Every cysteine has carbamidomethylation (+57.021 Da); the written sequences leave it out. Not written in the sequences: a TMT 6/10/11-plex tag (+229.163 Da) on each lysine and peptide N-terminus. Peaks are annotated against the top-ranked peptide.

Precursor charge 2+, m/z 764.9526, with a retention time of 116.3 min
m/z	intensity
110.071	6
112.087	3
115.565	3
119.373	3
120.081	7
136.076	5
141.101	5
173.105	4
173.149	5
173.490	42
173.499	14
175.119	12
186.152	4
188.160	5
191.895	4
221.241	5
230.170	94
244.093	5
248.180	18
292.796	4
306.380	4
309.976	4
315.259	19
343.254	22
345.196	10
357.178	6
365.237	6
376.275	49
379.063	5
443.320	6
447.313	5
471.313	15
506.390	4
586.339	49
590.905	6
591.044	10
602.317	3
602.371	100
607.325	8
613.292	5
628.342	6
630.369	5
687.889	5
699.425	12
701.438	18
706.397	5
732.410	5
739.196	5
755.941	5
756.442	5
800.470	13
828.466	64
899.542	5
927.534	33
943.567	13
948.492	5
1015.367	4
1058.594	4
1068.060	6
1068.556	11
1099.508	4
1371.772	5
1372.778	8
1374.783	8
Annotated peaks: {"y1+ +K": 376.275, "y3+ +PE": 602.371, "y4+ +V": 701.438, "y6+ +LE": 943.567, "y7+ +D": 1058.594, "b1+ +L": 343.254, "b2+ +Q": 471.313, "b3+ +D": 586.339, "b4+ +L": 699.425, "b5+ +E": 828.466, "b6+ +V": 927.534, "a1+": 315.259, "a2+": 443.320, "a5+": 800.470, "a6+": 899.542, "prec-H2O++": 755.941, "prec-NH3++": 756.442, "internal QD": 244.093, "internal QDL": 357.178, "tag ion": 230.170}
Assignment: LQDLEVPEK [confident]
PTMs: only the fixed ones
Molecular formula: C63[13C]8H119N13[15N]2O21
Backbone bonds with an ion: 7 of 8
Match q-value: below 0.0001
Precursor neutral mass: 1527.891 Da
Order taken from the database: P7-E8

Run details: The biological material was derived from Sus scrofa domesticus. Sample details: strain: Large White; material: myocardial tissue. The proteins had been digested by trypsin. Tandem mass spectra were obtained on Orbitrap Fusion by means of HCD fragmentation.